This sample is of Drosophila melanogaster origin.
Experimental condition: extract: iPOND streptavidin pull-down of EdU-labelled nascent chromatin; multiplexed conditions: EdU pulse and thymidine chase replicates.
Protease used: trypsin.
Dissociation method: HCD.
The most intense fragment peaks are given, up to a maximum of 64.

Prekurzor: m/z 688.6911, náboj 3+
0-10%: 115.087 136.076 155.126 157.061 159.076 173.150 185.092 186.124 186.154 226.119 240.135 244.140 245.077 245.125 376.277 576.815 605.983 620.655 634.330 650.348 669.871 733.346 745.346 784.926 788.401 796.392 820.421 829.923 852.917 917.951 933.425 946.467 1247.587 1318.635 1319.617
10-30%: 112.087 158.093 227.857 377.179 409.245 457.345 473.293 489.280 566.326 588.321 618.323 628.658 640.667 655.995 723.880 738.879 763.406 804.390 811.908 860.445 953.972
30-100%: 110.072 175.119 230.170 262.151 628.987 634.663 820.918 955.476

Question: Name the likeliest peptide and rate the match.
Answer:
1) DK(+229.16)DGEK(+229.16)EADESQVR (very strong)

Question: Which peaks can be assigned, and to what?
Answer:
112.087	Imm-R-NH3
158.093	y1-NH3+
175.119	y1+
230.170	intact tag
473.293	b2+
489.280	y4+
566.326	b6++
588.321	b3+
618.323	y5+
650.348	y13+++
723.880	b9++
733.346	y6+
738.879	y11++
788.401	b10++
796.392	y12++
804.390	y7+
933.425	y8+